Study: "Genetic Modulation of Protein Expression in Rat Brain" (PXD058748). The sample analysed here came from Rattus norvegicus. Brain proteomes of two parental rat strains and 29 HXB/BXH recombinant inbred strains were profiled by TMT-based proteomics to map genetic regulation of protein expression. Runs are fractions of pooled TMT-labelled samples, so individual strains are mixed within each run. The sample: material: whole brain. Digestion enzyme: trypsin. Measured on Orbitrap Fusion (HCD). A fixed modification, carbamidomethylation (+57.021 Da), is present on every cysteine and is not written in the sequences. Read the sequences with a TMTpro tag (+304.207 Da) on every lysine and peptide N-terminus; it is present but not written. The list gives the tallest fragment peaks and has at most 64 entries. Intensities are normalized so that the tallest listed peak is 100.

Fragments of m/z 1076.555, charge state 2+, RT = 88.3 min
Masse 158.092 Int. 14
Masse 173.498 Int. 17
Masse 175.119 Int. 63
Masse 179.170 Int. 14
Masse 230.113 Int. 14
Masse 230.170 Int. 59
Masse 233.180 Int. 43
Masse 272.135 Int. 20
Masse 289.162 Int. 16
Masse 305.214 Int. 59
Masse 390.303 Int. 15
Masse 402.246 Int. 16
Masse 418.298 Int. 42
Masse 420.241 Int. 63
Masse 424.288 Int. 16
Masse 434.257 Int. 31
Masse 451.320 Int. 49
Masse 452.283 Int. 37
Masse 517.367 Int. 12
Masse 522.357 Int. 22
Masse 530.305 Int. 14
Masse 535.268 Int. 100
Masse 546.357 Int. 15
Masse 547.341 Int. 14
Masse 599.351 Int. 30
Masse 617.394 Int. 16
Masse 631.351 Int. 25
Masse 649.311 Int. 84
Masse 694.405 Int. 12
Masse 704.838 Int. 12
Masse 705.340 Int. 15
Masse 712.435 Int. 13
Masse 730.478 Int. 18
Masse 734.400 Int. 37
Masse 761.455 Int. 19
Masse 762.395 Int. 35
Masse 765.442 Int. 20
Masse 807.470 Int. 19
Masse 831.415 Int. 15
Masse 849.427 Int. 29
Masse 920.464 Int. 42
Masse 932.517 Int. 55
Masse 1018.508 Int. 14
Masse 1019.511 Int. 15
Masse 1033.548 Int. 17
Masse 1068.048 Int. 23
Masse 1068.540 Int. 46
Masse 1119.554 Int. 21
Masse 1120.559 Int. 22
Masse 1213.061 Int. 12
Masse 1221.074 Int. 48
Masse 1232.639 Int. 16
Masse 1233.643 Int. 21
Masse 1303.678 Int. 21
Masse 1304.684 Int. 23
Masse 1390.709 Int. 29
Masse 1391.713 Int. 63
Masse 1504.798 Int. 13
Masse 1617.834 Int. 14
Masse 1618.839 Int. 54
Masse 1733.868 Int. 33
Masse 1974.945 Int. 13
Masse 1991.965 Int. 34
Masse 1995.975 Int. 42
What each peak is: y1 (175.12) | y2 (289.16) | y3 (402.25) | y4 (530.31) | y5 (631.35) | y8 (1018.51) | y9 (1119.55) | y10 (1232.64) | y11 (1303.68) | y12 (1390.71) | y14 (1617.83) | b1 (420.24) | b2 (535.27) | b3 (649.31) | b4 (762.40) | b5 (849.43) | b6 (920.46) | b7 (1033.55) | y1-17 (158.09) | y2-17 (272.14) | b5-18 (831.42) | a4 (734.40) | prec-17^2 (1068.05) | intact tag (305.21) | y8 iso1 (1019.51) | y9 iso1 (1120.56) | y10 iso1 (1233.64) | y11 iso1 (1304.68)
Best match: DDNISALTNCITQLNR (prob. 99%)
Modified residues: only the fixed ones; Calculated monoisotopic mass: 2151.0915 Da; Bond coverage: 13 of 15; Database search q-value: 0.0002; From protein: MIA SH3 domain ER export factor 3 (Mia3, A0ABK0LMS4); Protein positions: 1465-1480